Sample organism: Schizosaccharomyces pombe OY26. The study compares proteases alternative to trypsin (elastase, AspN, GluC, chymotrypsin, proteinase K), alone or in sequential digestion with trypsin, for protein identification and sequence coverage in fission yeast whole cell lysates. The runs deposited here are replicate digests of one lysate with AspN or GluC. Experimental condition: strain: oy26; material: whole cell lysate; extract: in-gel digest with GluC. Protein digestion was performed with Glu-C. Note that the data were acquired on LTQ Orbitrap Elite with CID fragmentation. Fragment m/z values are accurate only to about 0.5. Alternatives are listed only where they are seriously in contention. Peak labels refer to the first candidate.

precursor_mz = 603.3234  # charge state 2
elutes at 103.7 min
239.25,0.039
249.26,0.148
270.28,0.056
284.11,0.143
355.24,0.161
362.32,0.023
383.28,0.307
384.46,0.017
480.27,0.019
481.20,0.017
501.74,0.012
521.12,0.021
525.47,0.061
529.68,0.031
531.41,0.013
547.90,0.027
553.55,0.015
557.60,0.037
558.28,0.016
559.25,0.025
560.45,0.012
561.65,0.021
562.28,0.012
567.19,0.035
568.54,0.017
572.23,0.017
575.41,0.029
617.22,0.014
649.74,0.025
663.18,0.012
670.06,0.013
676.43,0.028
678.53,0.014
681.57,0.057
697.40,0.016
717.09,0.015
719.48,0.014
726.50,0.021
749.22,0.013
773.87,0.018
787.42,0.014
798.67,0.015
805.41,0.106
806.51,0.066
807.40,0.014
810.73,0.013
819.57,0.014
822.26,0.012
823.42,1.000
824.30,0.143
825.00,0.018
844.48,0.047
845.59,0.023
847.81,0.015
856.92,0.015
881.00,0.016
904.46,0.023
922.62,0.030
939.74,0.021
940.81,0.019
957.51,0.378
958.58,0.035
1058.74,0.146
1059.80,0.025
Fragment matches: 249.26 (y2); 284.11 (b3); 355.24 (a4); 362.32 (y3); 383.28 (b4); 384.46 (b4 isotope); 525.47 (y4); 567.19 (b6); 681.57 (b7); 726.50 (y6); 805.41 (y7-H2O); 823.42 (y7); 824.30 (y7 isotope); 844.48 (b8); 845.59 (b8 isotope); 904.46 (y8-H2O); 922.62 (y8); 939.74 (b9-H2O); 957.51 (b9); 958.58 (b9 isotope); 1058.74 (b10); 1059.80 (b10 isotope)
Leading candidate: IGIVPSNYITE
How sure: secure
PTMs: none
Formula: C55H88N12O18
Matched intensity: 78%
Backbone bonds with an ion: 8 of 10
Protein match: Actin cytoskeleton-regulatory complex protein sla1 (sla1, O13736)
Species: Schizosaccharomyces pombe
Residues whose order the peaks leave open: I1-I3